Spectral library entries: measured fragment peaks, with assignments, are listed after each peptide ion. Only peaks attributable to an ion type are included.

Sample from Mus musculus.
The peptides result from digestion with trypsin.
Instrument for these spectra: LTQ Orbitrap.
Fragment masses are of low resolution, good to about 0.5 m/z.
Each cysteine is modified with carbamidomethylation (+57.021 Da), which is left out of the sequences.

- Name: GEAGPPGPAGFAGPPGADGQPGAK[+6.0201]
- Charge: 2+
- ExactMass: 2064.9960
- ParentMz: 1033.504
MZ, I, annotation
378.3, 211, y4
548.4, 31, b7-H2O
563.4, 186, y6
564.4, 19, y6 M+1
678.4, 33, y7
716.3, 41, b9-H2O
734.4, 59, b9
735.4, 22, b9 M+1
876.8, 1000, y20++
903.5, 60, y10
905.2, 427, y21++
920.4, 80, b11-H2O
921.6, 37, b11-H2O M+1
938.5, 90, b11
940.5, 153, y22++
982.5, 24, y11-H2O
991.5, 187, b12-H2O
992.5, 52, b12-H2O M+1
1000.6, 387, y11
1001.7, 89, y11 M+1
1009.4, 175, b12
1010.4, 80, b12 M+1
1024.7, 34, precursor-H2O++
1048.4, 77, b13-H2O
1049.6, 64, b13-H2O M+1
1057.5, 323, y12
1058.6, 179, y12 M+1
1066.4, 152, b13
1067.5, 88, b13 M+1
1128.5, 158, y13
1129.7, 87, y13 M+1
1163.5, 28, b14
1317.5, 26, b16
1332.6, 133, y15
1333.6, 60, y15 M+1
1388.5, 20, b17
1389.5, 19, b17 M+1
1500.7, 91, y17
1501.9, 92, y17 M+1
1503.7, 138, b18
1504.7, 141, b18 M+1
1557.8, 26, y18
1655.0, 60, y19
1670.7, 58, b20-H2O
1688.8, 160, b20
1689.6, 119, b20 M+1
Reliability: firm, 99%

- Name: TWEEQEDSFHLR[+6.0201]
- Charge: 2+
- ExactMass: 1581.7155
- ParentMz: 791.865
MZ, I, annotation
288.2, 63, b2
294.3, 96, y2
519.5, 59, y8++
546.3, 55, b4
639.6, 200, y10-H2O++
648.5, 164, y10++ or y5-NH3
665.5, 221, y5
780.4, 201, y6
783.0, 1000, precursor-H2O++
909.6, 225, y7
918.5, 63, b7
1037.5, 327, y8
1166.5, 102, y9
1277.7, 78, y10-H2O
1289.6, 170, b10
1295.8, 230, y10
1402.7, 98, b11
Reliability: firm, 99%

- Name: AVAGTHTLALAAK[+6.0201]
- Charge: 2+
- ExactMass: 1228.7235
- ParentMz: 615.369
MZ, I, annotation
295.2, 90, y3
407.0, 85, y8-H2O++
479.4, 59, y5
494.9, 171, y10++ or b11-H2O++
530.5, 905, y11++
537.2, 138, b6
606.3, 1000, precursor-H2O++
693.4, 146, y7
694.5, 55, y7 M+1
822.4, 72, b9
823.4, 42, b9 M+1
830.5, 213, y8
935.6, 84, b10
1059.7, 245, y11
1060.7, 96, y11 M+1
1077.7, 46, b12
Reliability: firm, 99%